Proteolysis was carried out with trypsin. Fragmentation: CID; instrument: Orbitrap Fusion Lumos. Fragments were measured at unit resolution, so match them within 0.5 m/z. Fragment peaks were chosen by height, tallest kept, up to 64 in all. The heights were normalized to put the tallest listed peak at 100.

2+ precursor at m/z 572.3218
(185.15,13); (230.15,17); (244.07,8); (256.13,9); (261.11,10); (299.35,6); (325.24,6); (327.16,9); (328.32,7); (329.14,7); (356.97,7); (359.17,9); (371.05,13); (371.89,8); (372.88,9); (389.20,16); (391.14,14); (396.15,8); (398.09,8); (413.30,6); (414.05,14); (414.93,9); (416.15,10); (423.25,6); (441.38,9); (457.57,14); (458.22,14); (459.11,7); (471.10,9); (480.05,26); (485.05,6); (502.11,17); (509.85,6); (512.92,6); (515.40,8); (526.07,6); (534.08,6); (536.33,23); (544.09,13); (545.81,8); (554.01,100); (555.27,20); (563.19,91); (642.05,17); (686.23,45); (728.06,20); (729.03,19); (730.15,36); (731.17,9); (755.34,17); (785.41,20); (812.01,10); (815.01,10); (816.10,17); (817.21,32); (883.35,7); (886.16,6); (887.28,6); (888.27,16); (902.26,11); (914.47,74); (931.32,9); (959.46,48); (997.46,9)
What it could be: {"TQEVIALQNK": 0.99}
Modified residues: none
Chemical formula: C49H86N14O17
Theoretical neutral mass: 1142.6295 Da
Mass error: -0.4 ppm
Share of listed intensity explained: 35%
Bonds covered: 7 of 9
Neutral mass: 1142.629 Da
Residues the ladder does not order: T1-Q2, I5-A6
What each peak is: 563.19 is prec-H2O++; 914.47 is y8; 686.23 is y6; 785.41 is y7; 230.15 is b2; 755.34 is b7; 502.11 is y4; 389.20 is y3; 458.22 is b4; 371.05 is y3-H2O; 261.11 is y2; 997.46 is b9; 359.17 is b3; 244.07 is y2-NH3; 883.35 is b8